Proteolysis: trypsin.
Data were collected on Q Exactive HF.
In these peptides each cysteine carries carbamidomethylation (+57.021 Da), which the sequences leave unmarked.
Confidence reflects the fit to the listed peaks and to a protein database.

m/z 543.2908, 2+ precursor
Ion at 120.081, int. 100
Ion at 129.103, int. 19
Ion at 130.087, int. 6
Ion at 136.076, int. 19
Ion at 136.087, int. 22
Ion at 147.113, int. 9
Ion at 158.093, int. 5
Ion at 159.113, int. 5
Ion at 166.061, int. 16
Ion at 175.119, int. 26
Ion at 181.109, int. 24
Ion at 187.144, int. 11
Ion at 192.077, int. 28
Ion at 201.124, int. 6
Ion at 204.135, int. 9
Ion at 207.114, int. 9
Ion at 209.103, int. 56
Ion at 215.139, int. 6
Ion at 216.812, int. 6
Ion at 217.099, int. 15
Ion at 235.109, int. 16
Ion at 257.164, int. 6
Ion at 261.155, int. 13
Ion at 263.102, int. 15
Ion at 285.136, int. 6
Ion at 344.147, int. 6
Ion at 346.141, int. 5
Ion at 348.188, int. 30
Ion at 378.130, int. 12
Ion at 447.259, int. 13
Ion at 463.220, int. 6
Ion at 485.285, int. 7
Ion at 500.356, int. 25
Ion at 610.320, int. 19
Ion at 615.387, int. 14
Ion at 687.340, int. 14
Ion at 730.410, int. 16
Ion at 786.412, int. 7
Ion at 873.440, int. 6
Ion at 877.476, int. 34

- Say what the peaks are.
  175.12 → y(1) +R
500.36 → y(4) +IIV
615.39 → y(5) +D
730.41 → y(6) +D
877.48 → y(7) +F
209.10 → b(2) +AH
158.09 → y(1)-17
257.16 → y(2)-17
181.11 → a(2)
235.11 → int(FD-28)
263.10 → int(FD)
285.14 → int(HF)
344.15 → int(DDI)
378.13 → int(FDD)
120.08 → immonium F

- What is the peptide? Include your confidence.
  AHFDDIIVR
Certainty: very high, 99%

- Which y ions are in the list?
  y1, y4, y5, y6 and y7.

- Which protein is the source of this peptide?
  Potassium antiporter (rosB, B4F1P8, Proteus mirabilis), residues 518 to 526.

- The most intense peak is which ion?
  What appears at m/z 120.081 is immonium F, namely the immonium ion of phenylalanine.